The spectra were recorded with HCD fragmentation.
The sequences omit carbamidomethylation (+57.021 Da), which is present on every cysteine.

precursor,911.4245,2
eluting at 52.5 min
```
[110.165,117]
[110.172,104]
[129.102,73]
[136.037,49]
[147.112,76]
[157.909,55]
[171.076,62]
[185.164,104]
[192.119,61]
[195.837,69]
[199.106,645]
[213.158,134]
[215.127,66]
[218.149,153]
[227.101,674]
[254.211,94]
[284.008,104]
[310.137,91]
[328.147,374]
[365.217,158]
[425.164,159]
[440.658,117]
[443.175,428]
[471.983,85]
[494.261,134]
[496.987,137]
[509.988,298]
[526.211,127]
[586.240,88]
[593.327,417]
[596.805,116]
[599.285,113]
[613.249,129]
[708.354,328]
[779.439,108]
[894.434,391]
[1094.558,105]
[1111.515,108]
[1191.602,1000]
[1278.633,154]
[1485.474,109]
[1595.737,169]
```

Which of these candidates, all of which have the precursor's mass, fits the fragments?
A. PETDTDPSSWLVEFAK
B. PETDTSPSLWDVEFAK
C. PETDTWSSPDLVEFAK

B = PETDTSPSLWDVEFAK. Counting the matched b and y ions gives 10 for A, 14 for B and 10 for C.

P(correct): 99%
Matched peaks:
- 147.112: y(1)+
- 218.149: y(2)+
- 365.217: y(3)+
- 494.261: y(4)+
- 593.327: y(5)+
- 708.354: y(6)+
- 894.434: y(7)+
- 1094.558: y(9)+
- 1191.602: y(10)+
- 1278.633: y(11)+
- 1595.737: y(14)+
- 227.101: b(2)+
- 328.147: b(3)+
- 443.175: b(4)+
- 129.102: y(1)-H2O+
- 310.137: b(3)-H2O+
- 425.164: b(4)-H2O+
- 526.211: b(5)-H2O+
- 613.249: b(6)-H2O+
- 199.106: a(2)+